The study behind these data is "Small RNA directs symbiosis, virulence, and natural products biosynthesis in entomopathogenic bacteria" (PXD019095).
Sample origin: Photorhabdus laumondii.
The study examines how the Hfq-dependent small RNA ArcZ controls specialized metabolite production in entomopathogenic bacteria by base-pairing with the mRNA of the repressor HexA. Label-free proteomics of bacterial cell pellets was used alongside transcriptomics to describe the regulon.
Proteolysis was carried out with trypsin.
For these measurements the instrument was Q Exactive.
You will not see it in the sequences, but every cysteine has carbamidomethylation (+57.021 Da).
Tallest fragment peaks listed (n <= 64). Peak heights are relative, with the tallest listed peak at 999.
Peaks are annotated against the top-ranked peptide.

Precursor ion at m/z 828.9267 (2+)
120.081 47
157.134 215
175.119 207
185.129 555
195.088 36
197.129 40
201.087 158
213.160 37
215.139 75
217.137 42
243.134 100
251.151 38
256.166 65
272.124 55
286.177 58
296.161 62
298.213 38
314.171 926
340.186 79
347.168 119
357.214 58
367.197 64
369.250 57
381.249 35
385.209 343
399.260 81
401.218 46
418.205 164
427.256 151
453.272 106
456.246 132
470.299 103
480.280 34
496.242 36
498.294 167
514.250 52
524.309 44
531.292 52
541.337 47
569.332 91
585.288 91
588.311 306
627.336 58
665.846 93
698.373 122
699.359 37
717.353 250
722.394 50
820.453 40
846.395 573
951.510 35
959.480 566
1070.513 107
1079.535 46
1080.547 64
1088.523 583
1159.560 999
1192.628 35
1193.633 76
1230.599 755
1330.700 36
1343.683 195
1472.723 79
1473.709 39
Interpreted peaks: 157.134 a2 | 175.119 y1 | 185.129 b2 | 201.087 AE internal | 215.139 EL-CO internal | 243.134 EL internal | 256.166 LAA internal | 272.124 AAE internal | 286.177 a3 | 296.161 b3-H2O | 314.171 b3 | 347.168 y3 | 385.209 AELA internal | 399.260 a4 | 418.205 y4 | 427.256 b4 | 470.299 a5 | 480.280 b5-H2O | 498.294 b5 | 531.292 y5 | 541.337 a6 | 569.332 b6 | 588.311 y6 | 698.373 b7 | 717.353 y7 | 846.395 y8 | 959.480 y9 | 1070.513 y10-H2O | 1088.523 y10 | 1159.560 y11 | 1230.599 y12 | 1343.683 y13 | 1472.723 y14 | 1473.709 y14 13C
Plausible peptides:
1. LAELAAEIEEGLAGDR, 0.99
PTMs: none
Share of listed intensity explained: 84%
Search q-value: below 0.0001
From protein: Type I-F CRISPR-associated protein Csy3 (csy3, A0A6L9JLR9)
Location: 188-203
Taxon: Photorhabdus laumondii